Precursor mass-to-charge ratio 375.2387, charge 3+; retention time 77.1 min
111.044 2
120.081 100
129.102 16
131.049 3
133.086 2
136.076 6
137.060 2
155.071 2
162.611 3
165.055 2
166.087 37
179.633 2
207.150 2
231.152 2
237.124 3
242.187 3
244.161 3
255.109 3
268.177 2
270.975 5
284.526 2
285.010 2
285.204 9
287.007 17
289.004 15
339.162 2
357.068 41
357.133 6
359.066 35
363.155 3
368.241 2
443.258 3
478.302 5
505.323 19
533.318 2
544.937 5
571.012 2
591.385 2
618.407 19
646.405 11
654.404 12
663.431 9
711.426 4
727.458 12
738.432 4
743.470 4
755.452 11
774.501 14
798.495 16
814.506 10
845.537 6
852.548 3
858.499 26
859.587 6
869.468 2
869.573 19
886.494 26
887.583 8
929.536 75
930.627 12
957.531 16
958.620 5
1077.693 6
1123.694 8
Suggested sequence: RKTFLKLAF
Confidence in the match: near certain
Other candidates: -
Modified residues: none | Formula: C55H90N14O11 | Calculated monoisotopic mass: 1122.6913 Da | Mass error: +2.6 ppm | Bond coverage: 6 of 8 | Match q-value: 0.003 | Protein's organism: Homo sapiens | Order taken from the database: R1-K2, T3-F4
Fragment annotation:
111.044 2 unknown
120.081 100 immonium F
129.102 16 unknown
131.049 3 unknown
133.086 2 unknown
136.076 6 unknown
137.060 2 unknown
155.071 2 unknown
162.611 3 unknown
165.055 2 unknown
166.087 37 y1+
179.633 2 unknown
207.150 2 unknown
231.152 2 unknown
237.124 3 y2+
242.187 3 unknown
244.161 3 unknown
255.109 3 unknown
268.177 2 b2-NH3+
270.975 5 unknown
284.526 2 unknown
285.010 2 unknown
285.204 9 b2+
287.007 17 unknown
289.004 15 unknown
339.162 2 unknown
357.068 41 unknown
357.133 6 unknown
359.066 35 unknown
363.155 3 unknown
368.241 2 b3-H2O+
443.258 3 unknown
478.302 5 y4+
505.323 19 a4+
533.318 2 b4+
544.937 5 unknown
571.012 2 unknown
591.385 2 y5+
618.407 19 a5+
646.405 11 b5+
654.404 12 unknown
663.431 9 unknown
711.426 4 unknown
727.458 12 unknown
738.432 4 unknown
743.470 4 unknown
755.452 11 unknown
774.501 14 b6+
798.495 16 unknown
814.506 10 unknown
845.537 6 unknown
852.548 3 unknown
858.499 26 unknown
859.587 6 a7+
869.468 2 unknown
869.573 19 b7-H2O+
886.494 26 unknown
887.583 8 b7+
929.536 75 unknown
930.627 12 a8+
957.531 16 unknown
958.620 5 b8+
1077.693 6 unknown
1123.694 8 precursor+
Likely co-fragmented peptide: DRLLRTMAF, 3+, precursor 374.88. Ions: b5+ 654.40, b6+ 755.45, b7+ 886.49, b8+ 957.53

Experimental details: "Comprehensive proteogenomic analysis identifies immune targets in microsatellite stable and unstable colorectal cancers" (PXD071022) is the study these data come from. The sample material stems from Homo sapiens. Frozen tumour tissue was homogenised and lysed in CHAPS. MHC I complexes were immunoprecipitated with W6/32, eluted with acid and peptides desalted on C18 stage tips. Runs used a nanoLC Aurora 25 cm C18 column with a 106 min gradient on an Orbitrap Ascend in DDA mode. Sample details: material: primary tumor tissue (colon); clinical group: colorectal adenocarcinoma; extract: HLA class I peptides (W6/32 immunoprecipitation). No protease digestion was performed before the peptides were measured. Mass spectrometer: Orbitrap Ascend.